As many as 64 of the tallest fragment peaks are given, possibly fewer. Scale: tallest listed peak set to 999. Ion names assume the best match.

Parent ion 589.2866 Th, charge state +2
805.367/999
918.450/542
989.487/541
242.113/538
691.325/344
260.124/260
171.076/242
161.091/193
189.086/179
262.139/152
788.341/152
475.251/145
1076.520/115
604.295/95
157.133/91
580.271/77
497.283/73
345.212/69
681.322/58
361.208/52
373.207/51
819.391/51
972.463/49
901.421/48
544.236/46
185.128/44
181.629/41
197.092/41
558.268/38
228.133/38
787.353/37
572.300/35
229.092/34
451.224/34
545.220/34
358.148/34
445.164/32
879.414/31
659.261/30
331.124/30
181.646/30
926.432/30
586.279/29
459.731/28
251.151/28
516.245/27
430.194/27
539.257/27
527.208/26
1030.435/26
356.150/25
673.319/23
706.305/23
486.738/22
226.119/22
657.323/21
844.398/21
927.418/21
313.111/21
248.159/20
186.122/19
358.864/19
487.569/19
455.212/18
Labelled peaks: 157.133 [internal AL-CO] | 161.091 [a2] | 171.076 [b2-H2O] | 185.128 [internal AL] | 189.086 [b2] | 228.133 [internal LN] | 242.113 [b3-H2O] | 260.124 [b3] | 262.139 [y2] | 313.111 [internal NSE-H2O] | 331.124 [internal NSE] | 345.212 [a4] | 361.208 [y3] | 373.207 [b4] | 430.194 [internal SENV] | 445.164 [internal NSEN] | 459.731 [y8²⁺] | 475.251 [y4] | 486.738 [y9-NH3²⁺] | 586.279 [y5-H2O] | 604.295 [y5] | 673.319 [y6-H2O] | 691.325 [y6] | 787.353 [y7-H2O] | 788.341 [y7-NH3] | 805.367 [y7] | 901.421 [y8-NH3] | 918.450 [y8] | 972.463 [y9-NH3] | 989.487 [y9] | 1076.520 [y10]
What it could be: {"TSALNSENVDK": "secure"}
Modified residues: none
Elemental formula: C47H80N14O21
Monoisotopic mass: 1176.5622 Da
Precursor error: -3.1 ppm
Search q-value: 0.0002
From protein: GTP-binding protein YPT31/YPT8 (YPT31, P38555)
Location: 155-165
Taxon: Saccharomyces cerevisiae
Specificity: one end was not made by the enzyme
Residues whose order the peaks leave open: D10-K11

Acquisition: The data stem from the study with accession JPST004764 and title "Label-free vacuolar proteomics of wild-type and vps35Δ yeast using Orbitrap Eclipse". Species: Saccharomyces cerevisiae. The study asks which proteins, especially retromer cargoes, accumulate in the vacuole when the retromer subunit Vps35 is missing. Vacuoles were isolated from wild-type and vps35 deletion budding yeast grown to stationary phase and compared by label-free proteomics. Sample conditions: strain: BY4741; material: isolated vacuoles; genotype: vps35 deletion; time: stationary phase. The peptides result from digestion with trypsin. Precursors were fragmented using HCD; instrument: Orbitrap Eclipse.